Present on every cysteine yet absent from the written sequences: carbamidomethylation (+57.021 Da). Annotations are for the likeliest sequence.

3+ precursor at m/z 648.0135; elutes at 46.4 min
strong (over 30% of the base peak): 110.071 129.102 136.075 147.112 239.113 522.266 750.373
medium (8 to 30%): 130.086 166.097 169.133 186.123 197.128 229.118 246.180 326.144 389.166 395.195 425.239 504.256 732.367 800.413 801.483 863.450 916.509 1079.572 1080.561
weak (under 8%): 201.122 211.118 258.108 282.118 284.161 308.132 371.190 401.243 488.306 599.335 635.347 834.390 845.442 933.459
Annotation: 110.071 immonium H | 129.102 y1-H2O+ | 130.086 y1-NH3+ | 136.075 immonium Y | 147.112 y1+ | 169.133 internal PV-CO | 186.123 internal GK | 197.128 internal PV | 201.122 internal LD-CO | 211.118 a2+ | 229.118 internal LD | 239.113 b2+ | 246.180 y2+ | 258.108 internal QE | 284.161 internal SPV | 308.132 b3-H2O+ | 326.144 b3+ | 371.190 internal QEI | 401.243 y7++ | 425.239 internal PVLD | 488.306 y4+ | 504.256 b5-H2O+ | 522.266 b5+ | 599.335 y5-NH3+ | 635.347 b6+ | 732.367 b7-H2O+ | 750.373 b7+ | 801.483 y7+ | 845.442 b8-H2O+ | 863.450 b8+ | 916.509 y8+ | 1079.572 y9+
Peptide matches:
#1 HTSPVLDLYDGKQEIVK	99%
Calculated monoisotopic mass: 1941.0207 Da | Explained intensity: 88% | Residues the ladder does not order: H1-T2, P4-V5, G11-Q13, E14-I15

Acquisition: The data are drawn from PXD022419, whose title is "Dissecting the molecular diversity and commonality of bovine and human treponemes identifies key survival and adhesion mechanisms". Protein cleavage by trypsin. Data were collected on Q Exactive.